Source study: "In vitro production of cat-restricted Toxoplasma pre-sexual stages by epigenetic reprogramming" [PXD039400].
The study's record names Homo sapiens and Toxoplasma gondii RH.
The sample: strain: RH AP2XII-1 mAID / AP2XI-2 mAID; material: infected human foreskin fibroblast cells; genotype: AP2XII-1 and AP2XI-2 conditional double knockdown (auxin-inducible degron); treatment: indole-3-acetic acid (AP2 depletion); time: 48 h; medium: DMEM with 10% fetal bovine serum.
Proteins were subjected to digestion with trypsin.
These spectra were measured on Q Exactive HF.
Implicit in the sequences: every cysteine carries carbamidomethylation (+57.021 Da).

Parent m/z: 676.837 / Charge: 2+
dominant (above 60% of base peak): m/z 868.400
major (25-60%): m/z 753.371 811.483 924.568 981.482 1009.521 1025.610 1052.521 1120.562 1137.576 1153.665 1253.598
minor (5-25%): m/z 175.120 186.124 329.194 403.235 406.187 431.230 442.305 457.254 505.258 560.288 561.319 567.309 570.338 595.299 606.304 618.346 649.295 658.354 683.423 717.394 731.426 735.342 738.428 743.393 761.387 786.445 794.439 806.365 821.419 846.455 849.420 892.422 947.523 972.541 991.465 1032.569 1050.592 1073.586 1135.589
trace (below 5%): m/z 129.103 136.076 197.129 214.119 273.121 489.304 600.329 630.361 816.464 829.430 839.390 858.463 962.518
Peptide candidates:
#1 VGGSAIDFTVACR (99%)
Mods: only the fixed ones | Elemental formula: C57H93N17O19S | Explained intensity: 36% | Species: Toxoplasma gondii | Neutral mass: 1351.659 Da | Cleavage: one end was not made by the enzyme | Order taken from the database: A11-C12
Assigned peaks: y7 = 868.400, y6 = 753.371, y8 = 981.482, y9 = 1052.521, y12 = 1253.598, y5 = 606.304, a3 = 186.124, y1 = 175.120, y4 = 505.258, y3 = 406.187, a2 = 129.103, b3 = 214.119, int(GGSA) = 273.121